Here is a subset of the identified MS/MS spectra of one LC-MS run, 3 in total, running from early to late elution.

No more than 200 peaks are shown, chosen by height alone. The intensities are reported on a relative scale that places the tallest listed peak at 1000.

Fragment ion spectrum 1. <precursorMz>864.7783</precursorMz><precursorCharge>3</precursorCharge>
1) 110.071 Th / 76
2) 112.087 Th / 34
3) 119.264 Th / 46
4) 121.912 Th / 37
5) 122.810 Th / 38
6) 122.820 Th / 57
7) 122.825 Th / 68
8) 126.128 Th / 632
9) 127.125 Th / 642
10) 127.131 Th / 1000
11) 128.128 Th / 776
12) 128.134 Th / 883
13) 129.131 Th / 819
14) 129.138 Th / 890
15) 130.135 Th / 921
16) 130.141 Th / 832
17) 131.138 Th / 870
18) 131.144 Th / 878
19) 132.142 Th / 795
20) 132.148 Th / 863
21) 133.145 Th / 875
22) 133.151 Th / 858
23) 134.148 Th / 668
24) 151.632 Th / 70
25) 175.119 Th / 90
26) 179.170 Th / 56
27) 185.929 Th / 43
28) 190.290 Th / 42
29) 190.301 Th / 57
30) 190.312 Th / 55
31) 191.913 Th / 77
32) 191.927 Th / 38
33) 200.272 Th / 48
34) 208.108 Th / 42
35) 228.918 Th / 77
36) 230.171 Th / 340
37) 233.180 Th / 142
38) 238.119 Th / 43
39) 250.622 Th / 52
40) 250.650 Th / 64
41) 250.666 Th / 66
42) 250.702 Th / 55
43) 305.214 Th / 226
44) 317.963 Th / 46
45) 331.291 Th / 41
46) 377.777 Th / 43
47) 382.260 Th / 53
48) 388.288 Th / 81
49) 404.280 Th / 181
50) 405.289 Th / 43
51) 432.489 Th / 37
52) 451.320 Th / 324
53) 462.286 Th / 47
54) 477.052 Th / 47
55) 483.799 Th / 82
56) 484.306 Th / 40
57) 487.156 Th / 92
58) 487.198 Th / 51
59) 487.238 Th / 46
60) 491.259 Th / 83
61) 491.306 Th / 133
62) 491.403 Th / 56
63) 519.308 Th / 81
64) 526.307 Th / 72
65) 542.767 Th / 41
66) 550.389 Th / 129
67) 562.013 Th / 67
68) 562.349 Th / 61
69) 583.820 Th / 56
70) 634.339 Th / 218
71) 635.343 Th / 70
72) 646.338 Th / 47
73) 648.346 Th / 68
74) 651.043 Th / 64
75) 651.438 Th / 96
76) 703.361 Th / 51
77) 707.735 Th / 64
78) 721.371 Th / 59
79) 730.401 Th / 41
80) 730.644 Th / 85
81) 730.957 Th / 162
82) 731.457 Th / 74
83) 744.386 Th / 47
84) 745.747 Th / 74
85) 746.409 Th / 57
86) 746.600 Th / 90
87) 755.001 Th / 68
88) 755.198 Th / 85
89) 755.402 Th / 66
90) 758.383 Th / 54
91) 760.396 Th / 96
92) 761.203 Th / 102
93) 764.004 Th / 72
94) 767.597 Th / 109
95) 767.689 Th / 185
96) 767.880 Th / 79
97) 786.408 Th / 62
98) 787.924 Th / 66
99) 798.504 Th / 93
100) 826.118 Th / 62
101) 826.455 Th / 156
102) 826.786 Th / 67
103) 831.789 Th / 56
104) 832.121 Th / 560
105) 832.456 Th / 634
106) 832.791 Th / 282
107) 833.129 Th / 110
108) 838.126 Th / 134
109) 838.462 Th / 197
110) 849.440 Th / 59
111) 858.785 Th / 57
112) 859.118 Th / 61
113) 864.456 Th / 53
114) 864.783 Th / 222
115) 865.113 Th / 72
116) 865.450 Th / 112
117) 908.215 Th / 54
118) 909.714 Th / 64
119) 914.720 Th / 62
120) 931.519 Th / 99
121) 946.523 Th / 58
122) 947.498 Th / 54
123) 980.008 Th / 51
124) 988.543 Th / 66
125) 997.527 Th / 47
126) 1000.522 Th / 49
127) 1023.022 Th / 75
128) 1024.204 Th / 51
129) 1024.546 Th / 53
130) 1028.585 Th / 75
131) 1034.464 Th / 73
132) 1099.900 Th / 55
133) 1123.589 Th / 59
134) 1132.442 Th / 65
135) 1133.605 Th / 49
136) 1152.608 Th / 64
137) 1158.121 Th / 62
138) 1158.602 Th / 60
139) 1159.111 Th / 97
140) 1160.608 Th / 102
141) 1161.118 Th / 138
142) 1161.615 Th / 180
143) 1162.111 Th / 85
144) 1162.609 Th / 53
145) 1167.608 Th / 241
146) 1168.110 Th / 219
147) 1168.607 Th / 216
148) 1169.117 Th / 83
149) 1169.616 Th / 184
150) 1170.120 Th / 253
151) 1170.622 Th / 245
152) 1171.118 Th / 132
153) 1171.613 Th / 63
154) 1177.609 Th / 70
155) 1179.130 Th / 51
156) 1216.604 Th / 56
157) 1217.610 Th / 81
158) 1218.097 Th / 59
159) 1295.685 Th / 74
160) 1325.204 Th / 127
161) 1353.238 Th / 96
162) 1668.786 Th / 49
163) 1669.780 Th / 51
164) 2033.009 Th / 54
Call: [TMTpro]-VDDSS[Phospho]EDK[TMTpro]TEFTVK[TMTpro] [fairly high]
Elemental formula: C91[13C]21H182N19[15N]6O41P
Share of listed intensity explained: 64%
Backbone bonds with an ion: 10 of 13
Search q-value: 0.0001
What each peak is:
* 127.131 = reporter ion
* 130.135 = reporter ion
* 129.138 = reporter ion
* 128.134 = reporter ion
* 131.144 = reporter ion
* 133.145 = reporter ion
* 131.138 = reporter ion
* 132.148 = reporter ion
* 133.151 = reporter ion
* 130.141 = reporter ion
* 129.131 = reporter ion
* 132.142 = reporter ion
* 128.128 = reporter ion
* 134.148 = reporter ion
* 127.125 = reporter ion
* 832.456 = parent-H3PO4^3 isotope
* 126.128 = reporter ion
* 832.121 = parent-H3PO4^3
* 451.320 = y1
* 832.791 = parent-H3PO4^3 2nd isotope
* 305.214 = intact tag
* 864.783 = parent^3
* 634.339 = b3
* 404.280 = b1
* 730.957 = y7^2
* 550.389 = y2
* 865.450 = parent^3 2nd isotope
* 833.129 = parent-H3PO4^3 3rd isotope
* 651.438 = y3
* 798.504 = y4
* 519.308 = b2
* 1028.585 = y6
* 731.457 = y7^2 isotope
* 1034.464 = b7-H3PO4
* 865.113 = parent^3 isotope
* 635.343 = b3 isotope
* 988.543 = y12-H3PO4^2
* 1132.442 = b7
* 859.118 = parent-H2O^3 isotope
* 721.371 = b4
* 858.785 = parent-H2O^3
* 980.008 = y11^2
* 703.361 = b4-H2O

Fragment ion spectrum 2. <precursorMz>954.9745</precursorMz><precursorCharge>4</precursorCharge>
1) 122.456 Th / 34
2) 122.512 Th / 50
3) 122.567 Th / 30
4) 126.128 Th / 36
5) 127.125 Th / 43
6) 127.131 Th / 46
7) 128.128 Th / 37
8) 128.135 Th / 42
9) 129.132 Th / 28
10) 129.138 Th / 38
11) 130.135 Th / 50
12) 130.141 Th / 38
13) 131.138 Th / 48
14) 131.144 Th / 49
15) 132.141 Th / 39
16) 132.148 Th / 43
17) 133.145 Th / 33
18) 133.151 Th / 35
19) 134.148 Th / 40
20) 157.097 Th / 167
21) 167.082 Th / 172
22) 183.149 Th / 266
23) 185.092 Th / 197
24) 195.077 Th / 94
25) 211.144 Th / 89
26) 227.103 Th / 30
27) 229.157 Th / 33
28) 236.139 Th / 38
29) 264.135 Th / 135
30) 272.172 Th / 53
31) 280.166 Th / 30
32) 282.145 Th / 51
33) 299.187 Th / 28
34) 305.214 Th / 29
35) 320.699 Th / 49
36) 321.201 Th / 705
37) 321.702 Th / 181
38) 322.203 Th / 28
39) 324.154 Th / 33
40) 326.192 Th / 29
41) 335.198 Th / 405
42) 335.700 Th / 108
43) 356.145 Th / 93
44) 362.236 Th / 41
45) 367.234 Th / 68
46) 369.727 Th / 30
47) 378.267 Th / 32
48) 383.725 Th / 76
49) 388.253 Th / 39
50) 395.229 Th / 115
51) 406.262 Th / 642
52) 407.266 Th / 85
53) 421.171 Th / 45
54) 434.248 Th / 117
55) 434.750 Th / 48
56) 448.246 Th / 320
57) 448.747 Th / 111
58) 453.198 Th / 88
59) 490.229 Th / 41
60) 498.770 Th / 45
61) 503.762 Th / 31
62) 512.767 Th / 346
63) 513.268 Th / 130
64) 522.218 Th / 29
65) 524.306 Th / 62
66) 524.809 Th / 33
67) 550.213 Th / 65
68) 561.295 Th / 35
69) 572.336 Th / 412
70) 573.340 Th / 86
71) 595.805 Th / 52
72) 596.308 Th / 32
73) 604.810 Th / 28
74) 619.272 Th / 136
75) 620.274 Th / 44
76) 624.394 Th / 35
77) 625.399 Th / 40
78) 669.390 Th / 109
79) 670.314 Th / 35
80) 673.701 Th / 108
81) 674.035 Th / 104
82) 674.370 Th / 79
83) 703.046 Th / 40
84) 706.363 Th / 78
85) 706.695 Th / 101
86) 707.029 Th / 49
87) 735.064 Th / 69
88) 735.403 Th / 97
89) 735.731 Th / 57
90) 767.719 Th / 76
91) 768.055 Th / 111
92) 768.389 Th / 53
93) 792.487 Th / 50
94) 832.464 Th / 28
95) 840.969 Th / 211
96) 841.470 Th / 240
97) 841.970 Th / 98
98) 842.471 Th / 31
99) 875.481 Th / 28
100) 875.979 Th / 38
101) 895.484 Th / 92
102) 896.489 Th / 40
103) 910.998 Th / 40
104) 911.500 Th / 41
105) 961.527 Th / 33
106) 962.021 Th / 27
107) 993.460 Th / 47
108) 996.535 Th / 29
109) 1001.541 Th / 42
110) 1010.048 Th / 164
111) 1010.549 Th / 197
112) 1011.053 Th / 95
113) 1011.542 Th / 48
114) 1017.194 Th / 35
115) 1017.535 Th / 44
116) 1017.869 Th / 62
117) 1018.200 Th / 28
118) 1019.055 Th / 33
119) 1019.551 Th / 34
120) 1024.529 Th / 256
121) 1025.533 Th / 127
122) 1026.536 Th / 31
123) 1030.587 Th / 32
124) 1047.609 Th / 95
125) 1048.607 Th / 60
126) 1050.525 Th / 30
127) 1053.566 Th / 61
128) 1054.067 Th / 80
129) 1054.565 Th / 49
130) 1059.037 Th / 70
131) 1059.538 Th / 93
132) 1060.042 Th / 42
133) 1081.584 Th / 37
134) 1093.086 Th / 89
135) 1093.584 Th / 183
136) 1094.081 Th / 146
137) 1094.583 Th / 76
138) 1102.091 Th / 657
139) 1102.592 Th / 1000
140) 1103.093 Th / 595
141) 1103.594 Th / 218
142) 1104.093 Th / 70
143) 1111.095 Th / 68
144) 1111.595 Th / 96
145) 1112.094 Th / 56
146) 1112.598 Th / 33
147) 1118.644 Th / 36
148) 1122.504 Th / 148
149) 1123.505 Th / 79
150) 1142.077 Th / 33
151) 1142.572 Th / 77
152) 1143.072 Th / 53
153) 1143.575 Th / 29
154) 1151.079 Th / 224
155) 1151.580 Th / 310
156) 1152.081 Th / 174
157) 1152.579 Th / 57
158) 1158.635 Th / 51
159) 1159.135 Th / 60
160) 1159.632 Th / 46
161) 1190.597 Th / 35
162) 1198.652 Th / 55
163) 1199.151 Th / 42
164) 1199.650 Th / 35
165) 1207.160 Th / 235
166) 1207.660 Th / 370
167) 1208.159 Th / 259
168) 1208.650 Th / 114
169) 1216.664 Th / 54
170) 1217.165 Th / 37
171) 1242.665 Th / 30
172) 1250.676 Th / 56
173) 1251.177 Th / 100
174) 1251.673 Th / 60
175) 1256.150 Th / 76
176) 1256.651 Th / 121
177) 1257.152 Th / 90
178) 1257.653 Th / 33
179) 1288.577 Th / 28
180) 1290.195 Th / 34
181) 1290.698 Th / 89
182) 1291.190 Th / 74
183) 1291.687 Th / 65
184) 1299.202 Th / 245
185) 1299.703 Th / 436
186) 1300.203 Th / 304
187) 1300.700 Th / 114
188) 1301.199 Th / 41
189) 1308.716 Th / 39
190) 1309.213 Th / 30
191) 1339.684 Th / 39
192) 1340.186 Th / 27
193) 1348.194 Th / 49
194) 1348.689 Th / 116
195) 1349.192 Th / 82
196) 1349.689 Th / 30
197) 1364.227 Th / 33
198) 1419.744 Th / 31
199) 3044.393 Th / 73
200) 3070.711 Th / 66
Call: [TMTpro]-TPS[Phospho]PPEEPSPLPSPTAS[Phospho]PNHTLAPASPAPVRPR [high]
Elemental formula: C156[13C]7H261N43[15N]2O56P2
Share of listed intensity explained: 62%
Backbone bonds with an ion: 13 of 32
What each peak is:
* 1102.592 = y22-H3PO4^2 isotope
* 1102.091 = y22-H3PO4^2
* 406.262 = b1
* 1103.093 = y22-H3PO4^2 2nd isotope
* 1299.703 = y26-H3PO4^2 isotope
* 572.336 = b3-H3PO4
* 1207.660 = y24-H3PO4^2 isotope
* 1151.580 = y22^2 isotope
* 1300.203 = y26-H3PO4^2 2nd isotope
* 1208.159 = y24-H3PO4^2 2nd isotope
* 1024.529 = b7-H3PO4
* 1299.202 = y26-H3PO4^2
* 841.470 = y16^2 isotope
* 1207.160 = y24-H3PO4^2
* 1151.079 = y22^2
* 1103.594 = y22-H3PO4^2 3rd isotope
* 840.969 = y16^2
* 1010.549 = y20-H3PO4^2 isotope
* 1152.081 = y22^2 2nd isotope
* 1010.048 = y20-H3PO4^2
* 1122.504 = b7
* 264.135 = int(PSP-H2O)
* 1025.533 = b7-H3PO4 isotope
* 1256.651 = y24^2 isotope
* 1348.689 = y26^2 isotope
* 395.229 = int(PSPL)
* 1300.700 = y26-H3PO4^2 3rd isotope
* 768.055 = y22^3 isotope
* 669.390 = b4-H3PO4
* 706.695 = y20^3 isotope
* 1251.177 = y25-H3PO4^2 isotope
* 841.970 = y16^2 2nd isotope
* 1011.053 = y20-H3PO4^2 2nd isotope
* 1047.609 = y10
* 1059.538 = y20^2 isotope
* 356.145 = int(PEE)
* 895.484 = b6-H3PO4
* 1257.152 = y24^2 2nd isotope
* 453.198 = int(PPEE)
* 573.340 = b3-H3PO4 isotope
* 407.266 = b1 isotope
* 1349.192 = y26^2 2nd isotope
* 1054.067 = y21-H3PO4^2 isotope
* 1123.505 = b7 isotope
* 706.363 = y20^3
* 1142.572 = y22-NH3^2
* 767.719 = y22^3
* 1256.150 = y24^2
* 1059.037 = y20^2
* 524.306 = y10^2
* 1053.566 = y21-H3PO4^2
* 1251.673 = y25-H3PO4^2 2nd isotope
* 1048.607 = y10 isotope
* 1159.135 = y23-H3PO4^2 isotope
* 1152.579 = y22^2 3rd isotope
* 1250.676 = y25-H3PO4^2
* 768.389 = y22^3 2nd isotope
* 272.172 = y2
* 1143.072 = y22-NH3^2 isotope
* 1158.635 = y23-H3PO4^2
* 282.145 = int(PSP)
* 792.487 = y7
* 130.135 = reporter ion
* 1348.194 = y26^2
* 1054.565 = y21-H3PO4^2 2nd isotope
* 131.144 = reporter ion
* 707.029 = y20^3 2nd isotope
* 131.138 = reporter ion
* 993.460 = b6
* 1159.632 = y23-H3PO4^2 2nd isotope
* 127.131 = reporter ion
* 132.148 = reporter ion
* 127.125 = reporter ion
* 128.135 = reporter ion
* 1060.042 = y20^2 2nd isotope
* 911.500 = y18-H3PO4^2 isotope
* 910.998 = y18-H3PO4^2
* 896.489 = b6-H3PO4 isotope
* 134.148 = reporter ion
* 132.141 = reporter ion
* 1339.684 = y26-NH3^2
* 130.141 = reporter ion
* 875.979 = y17-H3PO4^2 isotope
* 129.138 = reporter ion
* 128.128 = reporter ion
* 1118.644 = y11
* 126.128 = reporter ion
* 133.151 = reporter ion
* 670.314 = b3
* 624.394 = y5
* 324.154 = int(PPE)
* 133.145 = reporter ion
* 1142.077 = y22-H2O^2
* 961.527 = y19-H3PO4^2
* 1257.653 = y24^2 3rd isotope
* 524.809 = y10^2 isotope
* 1030.587 = y10-NH3
* 378.267 = a1
* 842.471 = y16^2 3rd isotope
* 1026.536 = b7-H3PO4 2nd isotope
* 1349.689 = y26^2 3rd isotope
* 1050.525 = y20-NH3^2
* 1143.575 = y22-NH3^2 2nd isotope
* 305.214 = intact tag
* 1288.577 = b9-H2O
* 129.132 = reporter ion
* 875.481 = y17-H3PO4^2
* 962.021 = y19-H3PO4^2 isotope
* 1340.186 = y26-NH3^2 isotope

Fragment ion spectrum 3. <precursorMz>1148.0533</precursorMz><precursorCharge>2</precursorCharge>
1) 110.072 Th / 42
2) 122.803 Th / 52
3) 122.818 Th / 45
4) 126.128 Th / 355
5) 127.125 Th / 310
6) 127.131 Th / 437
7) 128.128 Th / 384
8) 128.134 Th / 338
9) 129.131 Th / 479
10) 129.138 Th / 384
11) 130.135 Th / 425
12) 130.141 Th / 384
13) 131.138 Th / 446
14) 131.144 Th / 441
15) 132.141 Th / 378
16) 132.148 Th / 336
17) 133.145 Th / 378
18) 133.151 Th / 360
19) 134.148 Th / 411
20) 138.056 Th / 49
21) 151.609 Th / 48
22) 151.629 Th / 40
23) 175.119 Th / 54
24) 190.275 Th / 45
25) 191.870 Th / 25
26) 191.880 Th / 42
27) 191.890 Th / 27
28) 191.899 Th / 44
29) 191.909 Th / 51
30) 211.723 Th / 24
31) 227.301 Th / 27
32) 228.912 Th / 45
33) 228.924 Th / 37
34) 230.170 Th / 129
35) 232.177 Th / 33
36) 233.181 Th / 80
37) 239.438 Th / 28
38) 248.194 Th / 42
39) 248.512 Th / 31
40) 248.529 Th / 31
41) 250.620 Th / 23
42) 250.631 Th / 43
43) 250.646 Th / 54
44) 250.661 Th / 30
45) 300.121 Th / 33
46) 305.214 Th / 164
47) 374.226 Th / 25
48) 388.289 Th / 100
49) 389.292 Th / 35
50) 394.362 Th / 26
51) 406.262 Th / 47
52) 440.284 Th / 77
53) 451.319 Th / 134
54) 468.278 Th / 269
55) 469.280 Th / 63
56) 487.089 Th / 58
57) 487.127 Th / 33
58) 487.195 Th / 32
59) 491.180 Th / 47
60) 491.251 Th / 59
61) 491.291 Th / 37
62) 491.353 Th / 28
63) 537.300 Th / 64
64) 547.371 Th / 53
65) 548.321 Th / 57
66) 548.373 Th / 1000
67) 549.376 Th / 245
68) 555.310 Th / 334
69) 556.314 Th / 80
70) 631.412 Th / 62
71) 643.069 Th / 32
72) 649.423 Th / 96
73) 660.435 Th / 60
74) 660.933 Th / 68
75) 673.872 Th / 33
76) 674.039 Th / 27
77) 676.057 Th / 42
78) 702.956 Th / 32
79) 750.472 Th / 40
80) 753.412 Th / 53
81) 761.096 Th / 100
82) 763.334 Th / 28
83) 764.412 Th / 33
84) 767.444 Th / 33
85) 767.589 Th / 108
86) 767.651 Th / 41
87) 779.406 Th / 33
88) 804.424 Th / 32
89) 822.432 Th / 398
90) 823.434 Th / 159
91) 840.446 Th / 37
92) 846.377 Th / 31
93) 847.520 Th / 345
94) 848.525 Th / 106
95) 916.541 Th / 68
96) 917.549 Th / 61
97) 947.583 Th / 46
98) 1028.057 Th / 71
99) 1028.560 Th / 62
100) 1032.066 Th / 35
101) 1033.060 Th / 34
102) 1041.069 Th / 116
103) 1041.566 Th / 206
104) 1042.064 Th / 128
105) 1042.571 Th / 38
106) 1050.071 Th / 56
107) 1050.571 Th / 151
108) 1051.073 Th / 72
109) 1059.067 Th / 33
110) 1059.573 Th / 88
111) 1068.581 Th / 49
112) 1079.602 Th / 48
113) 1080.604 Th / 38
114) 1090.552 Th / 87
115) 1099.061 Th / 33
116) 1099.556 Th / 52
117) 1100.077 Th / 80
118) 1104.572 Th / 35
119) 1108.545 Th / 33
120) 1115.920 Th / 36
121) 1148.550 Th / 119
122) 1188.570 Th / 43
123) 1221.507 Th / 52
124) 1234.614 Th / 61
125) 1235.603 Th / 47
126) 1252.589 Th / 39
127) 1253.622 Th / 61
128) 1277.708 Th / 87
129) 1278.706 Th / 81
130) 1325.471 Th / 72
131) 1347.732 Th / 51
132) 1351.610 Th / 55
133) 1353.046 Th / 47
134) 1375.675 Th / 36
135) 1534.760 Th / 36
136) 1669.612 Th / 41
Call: [TMTpro]-YSPTS[Phospho]PTYS[Phospho]PTTPK[TMTpro] [high]
Elemental formula: C85[13C]14H155N17[15N]4O36P2
Share of listed intensity explained: 68%
Backbone bonds with an ion: 9 of 13
What each peak is:
* 548.373 = y2
* 129.131 = reporter ion
* 131.138 = reporter ion
* 131.144 = reporter ion
* 127.131 = reporter ion
* 130.135 = reporter ion
* 134.148 = reporter ion
* 822.432 = b5-H3PO4
* 129.138 = reporter ion
* 128.128 = reporter ion
* 130.141 = reporter ion
* 132.141 = reporter ion
* 133.145 = reporter ion
* 133.151 = reporter ion
* 126.128 = reporter ion
* 847.520 = y5
* 128.134 = reporter ion
* 132.148 = reporter ion
* 555.310 = b2
* 127.125 = reporter ion
* 468.278 = b1
* 549.376 = y2 isotope
* 305.214 = intact tag
* 823.434 = b5-H3PO4 isotope
* 451.319 = y1
* 848.525 = y5 isotope
* 649.423 = y3
* 1277.708 = y9-H3PO4
* 1278.706 = y9-H3PO4 isotope
* 556.314 = b2 isotope
* 440.284 = a1
* 916.541 = y6-H3PO4
* 537.300 = b2-H2O
* 469.280 = b1 isotope
* 631.412 = y3-H2O
* 917.549 = y6-H3PO4 isotope
* 753.412 = b4
* 1099.556 = parent-H3PO4^2 isotope
* 1079.602 = y7-H3PO4
* 750.472 = y4
* 1080.604 = y7-H3PO4 isotope
* 1375.675 = y9
* 1099.061 = parent-H3PO4^2
* 763.334 = y10-NH3^2

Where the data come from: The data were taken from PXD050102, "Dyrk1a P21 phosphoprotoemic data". Source organism: Mus musculus. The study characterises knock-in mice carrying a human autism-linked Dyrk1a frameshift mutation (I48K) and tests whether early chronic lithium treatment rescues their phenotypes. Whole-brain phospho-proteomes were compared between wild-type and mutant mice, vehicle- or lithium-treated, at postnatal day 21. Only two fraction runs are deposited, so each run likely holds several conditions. Conditions of this sample: material: whole brain; time: postnatal day 21; extract: phosphopeptide immunoaffinity enrichment. Proteolysis was carried out with trypsin. Fragmentation by HCD; spectra measured on Orbitrap Fusion.